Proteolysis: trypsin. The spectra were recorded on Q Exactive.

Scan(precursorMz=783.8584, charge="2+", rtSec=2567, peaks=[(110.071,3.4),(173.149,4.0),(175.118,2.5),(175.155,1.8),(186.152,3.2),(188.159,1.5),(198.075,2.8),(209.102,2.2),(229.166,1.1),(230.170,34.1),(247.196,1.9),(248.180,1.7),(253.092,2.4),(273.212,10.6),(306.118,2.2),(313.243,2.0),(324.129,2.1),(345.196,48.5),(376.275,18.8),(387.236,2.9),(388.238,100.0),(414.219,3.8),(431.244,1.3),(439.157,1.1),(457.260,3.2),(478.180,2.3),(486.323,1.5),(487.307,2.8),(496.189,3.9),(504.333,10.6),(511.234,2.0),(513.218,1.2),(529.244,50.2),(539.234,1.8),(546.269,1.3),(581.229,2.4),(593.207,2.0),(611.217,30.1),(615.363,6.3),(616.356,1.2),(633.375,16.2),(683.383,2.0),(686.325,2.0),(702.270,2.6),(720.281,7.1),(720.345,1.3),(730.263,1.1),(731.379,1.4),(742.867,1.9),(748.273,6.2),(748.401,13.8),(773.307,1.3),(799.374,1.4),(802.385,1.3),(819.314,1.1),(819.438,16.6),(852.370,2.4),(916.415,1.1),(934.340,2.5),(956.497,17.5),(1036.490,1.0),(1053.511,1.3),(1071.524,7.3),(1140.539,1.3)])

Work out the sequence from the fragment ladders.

With a charge of 2+, the precursor at m/z 783.8584 amounts to 1565.702 Da as a neutral molecule.

The y ions, taken from the C-terminus, build up from water plus a proton (19.018):
y1 376.275: +357.257 = K(+229.16)
y2 504.333: +128.058 = Q
y3 633.375: +129.042 = E
y4 748.401: +115.026 = D
y5 819.438: +71.037 = A
y6 956.497: +137.059 = H
y7 1071.524: +115.027 = D
From the final y ion to the full peptide (MH+): 495.19 = a gap that this step does not resolve

b fragments, read from the N-terminus, starting with one proton (1.007):
b1 345.196: +344.189 = D with the terminal +229.16
b2 496.189: +150.993 = C(+47.98)
b3 611.217: +115.028 = D
b4 748.273: +137.056 = H
b5 819.314: +71.041 = A
b6 934.340: +115.026 = D
From the last b ion up to MH+ less water: 614.36 = a gap that this step does not resolve

The assignment is (tmt)-DC(triox)DHADEQK(tmt), and calculation gives its mass as 1565.703 Da.

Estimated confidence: 90%
Marked peaks: b1 at 345.196 | tag ion at 230.170 | b3 at 611.217 | y1 at 376.275 | y6 at 956.497 | y5 at 819.438 | y3 at 633.375 | y4 at 748.401 | y2 at 504.333 | y7 at 1071.524 | a4 at 720.281 | y3-H2O at 615.363 | b4 at 748.273 | b2 at 496.189 | imm. H at 110.071 | y2-NH3 at 487.307 | b6 at 934.340 | int DH at 253.092 | b2-H2O at 478.180 | int HA at 209.102 | int DHA at 324.129 | b3-H2O at 593.207 | y2-H2O at 486.323 | y4-NH3 at 731.379 | y7-H2O at 1053.511 | int DHAD at 439.157 | b4-H2O at 730.263 | b5 at 819.314